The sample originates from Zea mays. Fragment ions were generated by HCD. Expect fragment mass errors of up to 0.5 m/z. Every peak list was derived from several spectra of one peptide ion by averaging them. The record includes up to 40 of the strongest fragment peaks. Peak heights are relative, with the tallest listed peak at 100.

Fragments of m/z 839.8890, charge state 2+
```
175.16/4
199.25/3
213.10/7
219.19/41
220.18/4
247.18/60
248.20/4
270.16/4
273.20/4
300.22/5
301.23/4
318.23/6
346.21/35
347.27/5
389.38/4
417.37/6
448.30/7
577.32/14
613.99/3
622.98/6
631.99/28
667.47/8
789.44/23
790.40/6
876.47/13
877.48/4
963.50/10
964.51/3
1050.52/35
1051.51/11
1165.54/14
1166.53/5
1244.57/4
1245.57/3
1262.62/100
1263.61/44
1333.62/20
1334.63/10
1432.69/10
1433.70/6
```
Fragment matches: y1 +R at 175.16 | y3 +SW at 448.30 | y4 +E at 577.32 | y6 +PD at 789.44 | y7 +S at 876.47 | y8 +S at 963.50 | y9 +S at 1050.52 | y10 +D at 1165.54 | y11 +P at 1262.62 | y11 2+ at 631.99 | y12 +A at 1333.62 | y12 2+ at 667.47 | y13 +V at 1432.69 | b2 +FV at 247.18 | b3 +V at 346.21 | b4 +A at 417.37 | y11-H2O at 1244.57 | y11-H2O 2+ at 622.98 | a2 at 219.19 | a3 at 318.23 | a4 at 389.38 | y6 isotope at 790.40 | y7 isotope at 877.48 | y8 isotope at 964.51 | y9 isotope at 1051.51 | y10 isotope at 1166.53 | y11 isotope at 1263.61 | y12 isotope at 1334.63 | y13 isotope at 1433.70
Top candidate: FVVAPDSSSPDESWR, 0.99
Modifications: none
Elemental formula: C74H107N19O26
Explained intensity: 92%
Order not shown by the fragments: F1-V2, P10-D11, S13-W14